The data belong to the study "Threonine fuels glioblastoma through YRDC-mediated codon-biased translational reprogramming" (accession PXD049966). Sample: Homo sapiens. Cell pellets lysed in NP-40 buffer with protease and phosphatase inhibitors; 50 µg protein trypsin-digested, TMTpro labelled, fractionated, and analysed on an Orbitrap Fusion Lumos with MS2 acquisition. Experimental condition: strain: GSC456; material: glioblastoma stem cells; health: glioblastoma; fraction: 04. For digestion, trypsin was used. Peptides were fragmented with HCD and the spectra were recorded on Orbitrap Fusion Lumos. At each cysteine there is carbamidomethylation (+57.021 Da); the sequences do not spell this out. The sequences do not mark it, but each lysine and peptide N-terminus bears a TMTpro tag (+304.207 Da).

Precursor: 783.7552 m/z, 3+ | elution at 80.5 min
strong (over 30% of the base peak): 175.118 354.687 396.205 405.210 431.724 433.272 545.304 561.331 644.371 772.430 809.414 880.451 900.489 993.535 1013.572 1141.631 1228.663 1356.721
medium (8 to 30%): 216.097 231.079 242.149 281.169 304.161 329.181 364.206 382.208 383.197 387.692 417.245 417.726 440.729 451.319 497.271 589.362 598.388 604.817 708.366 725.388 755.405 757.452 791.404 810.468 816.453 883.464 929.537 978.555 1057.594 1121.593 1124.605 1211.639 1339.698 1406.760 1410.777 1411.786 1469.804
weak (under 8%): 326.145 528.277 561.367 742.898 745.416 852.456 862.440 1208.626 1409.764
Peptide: QQM[Oxidation]TALQSQLQQVQLER, almost certain
Modified residues: oxidation on M3
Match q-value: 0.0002
Protein's organism: Homo sapiens
Order taken from the database: none
Fragment ions:
ion	m/z
y(1)	175.118
y(2)	304.161
y(3)	417.245
y(4)	545.304
y(5)	644.371
y(6)	772.430
y(7)	900.489
y(8)	1013.572
y(9)	1141.631
y(10)	1228.663
y(11)	1356.721
y(12)	1469.804
b(1)	433.272
b(2)	561.331
b(3)	708.366
b(4)	809.414
b(5)	880.451
b(6)	993.535
b(7)	1121.593
b(8)	1208.626
y(4)-NH3	528.277
y(6)-NH3	755.405
y(7)-NH3	883.464
y(9)-NH3	1124.605
y(10)-NH3	1211.639
y(11)-NH3	1339.698
b(4)-CH4SO	745.416
b(4)-H2O	791.404
b(5)-CH4SO	816.453
b(5)-H2O	862.440
b(6)-CH4SO	929.537
b(7)-CH4SO	1057.594
a(5)	852.456
int QS	216.097
int LQ	242.149
int LQS	329.181